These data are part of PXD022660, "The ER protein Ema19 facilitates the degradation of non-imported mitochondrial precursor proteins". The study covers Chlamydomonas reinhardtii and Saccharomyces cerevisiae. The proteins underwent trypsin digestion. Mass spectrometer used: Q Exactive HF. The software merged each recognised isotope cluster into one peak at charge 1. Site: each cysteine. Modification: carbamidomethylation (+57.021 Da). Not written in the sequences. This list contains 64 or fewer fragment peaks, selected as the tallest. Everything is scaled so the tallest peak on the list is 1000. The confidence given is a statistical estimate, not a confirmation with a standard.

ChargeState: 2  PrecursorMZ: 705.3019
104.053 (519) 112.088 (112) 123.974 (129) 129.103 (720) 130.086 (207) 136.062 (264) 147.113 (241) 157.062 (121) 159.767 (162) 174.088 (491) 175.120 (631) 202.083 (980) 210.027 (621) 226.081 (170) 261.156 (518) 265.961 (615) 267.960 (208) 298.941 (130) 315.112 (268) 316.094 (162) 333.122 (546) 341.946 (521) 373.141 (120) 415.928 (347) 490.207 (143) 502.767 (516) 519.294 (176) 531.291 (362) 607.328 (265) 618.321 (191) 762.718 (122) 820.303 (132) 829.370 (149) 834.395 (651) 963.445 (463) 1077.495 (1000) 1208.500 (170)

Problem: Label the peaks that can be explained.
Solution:
y(1)	147.113
y(2)	261.156
y(5)	531.291
y(6)	618.321
y(8)	834.395
y(9)	963.445
y(10)	1077.495
b(2)	202.083
b(3)	333.122
y(1)-H2O	129.103
y(1)-NH3	130.086
b(3)-H2O	315.112
b(3)-NH3	316.094
a(2)	174.088
M immonium	104.053

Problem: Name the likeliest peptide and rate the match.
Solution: NSMNEESSGNVNK, 99%

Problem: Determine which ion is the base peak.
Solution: For m/z 1077.495, the assignment is y(10): the last 10 residues (NEESSGNVNK), charge 1+.

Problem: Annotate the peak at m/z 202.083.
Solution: Ion: b(2). m/z: 202.083. Corresponds to the first 2 residues (NS), charge 1+.

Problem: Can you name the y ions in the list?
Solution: y1, y2, y5, y6, y8, y9 and y10.